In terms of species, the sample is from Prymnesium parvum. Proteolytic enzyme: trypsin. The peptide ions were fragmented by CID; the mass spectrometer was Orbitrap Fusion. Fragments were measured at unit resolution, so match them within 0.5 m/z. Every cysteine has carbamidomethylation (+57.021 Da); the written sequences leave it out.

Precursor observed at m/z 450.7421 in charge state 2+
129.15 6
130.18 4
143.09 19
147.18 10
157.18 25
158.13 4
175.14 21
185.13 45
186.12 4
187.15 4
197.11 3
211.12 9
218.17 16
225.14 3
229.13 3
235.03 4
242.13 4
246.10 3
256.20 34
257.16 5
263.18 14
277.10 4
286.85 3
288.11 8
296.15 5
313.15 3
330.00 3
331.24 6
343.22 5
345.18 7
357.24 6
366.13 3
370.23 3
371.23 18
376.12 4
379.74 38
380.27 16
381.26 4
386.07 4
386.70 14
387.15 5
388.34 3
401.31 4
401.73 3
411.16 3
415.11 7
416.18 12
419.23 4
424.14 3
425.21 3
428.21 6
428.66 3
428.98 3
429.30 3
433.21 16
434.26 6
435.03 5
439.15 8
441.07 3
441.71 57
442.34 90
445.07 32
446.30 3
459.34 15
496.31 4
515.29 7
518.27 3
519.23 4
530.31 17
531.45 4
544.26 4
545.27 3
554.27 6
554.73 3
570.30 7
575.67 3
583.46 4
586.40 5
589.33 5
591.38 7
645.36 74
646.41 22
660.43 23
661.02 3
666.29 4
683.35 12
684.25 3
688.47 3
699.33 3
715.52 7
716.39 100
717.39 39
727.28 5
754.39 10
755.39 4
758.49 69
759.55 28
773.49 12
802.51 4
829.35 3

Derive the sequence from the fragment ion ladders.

The 2+ precursor at m/z 450.7421 corresponds to a neutral mass of 899.470 Da.

y series, C-terminal end first, starting from the mass of water plus a proton (19.018):
y1 147.18: +128.16 = K/Q
y2 218.17: +70.99 = A
y3 381.26: +163.09 = Y
y4 544.26: +163.00 = Y
y5 645.36: +101.10 = T
y6 716.39: +71.03 = A
From: last y ion; to: whole peptide (MH+); difference: 184.09 = tentatively A + L/I, or P + S, order unknown

Stepping through the b ions from the N-terminus, beginning from a proton (1.007):
b2 185.13: +184.12 = tentatively A + L/I, or P + S, order unknown
b3 256.20: +71.07 = A
b4 357.24: +101.04 = T
b6 683.35: +326.11 = possibly Y + Y
b7 754.39: +71.04 = A
Step from the final b ion to the whole peptide (MH+ - H2O): 128.08 = K/Q

What the steps support is [184.12 Da]ATYYA(K/Q); they leave the rest open.

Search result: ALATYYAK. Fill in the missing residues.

184.12 = AL (calculated 184.121)
The peptide's calculated mass is 899.475 Da.

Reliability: secure
Peaks accounted for: 129.15 y1-H2O, 147.18 y1, 157.18 a2, 185.13 b2, 218.17 y2, 256.20 b3, 357.24 b4, 381.26 y3, 441.71 prec-H2O 2+, 544.26 y4, 645.36 y5, 646.41 y5 isotope, 683.35 b6, 684.25 b6 isotope, 699.33 y6-NH3, 716.39 y6, 717.39 y6 isotope, 754.39 b7, 755.39 b7 isotope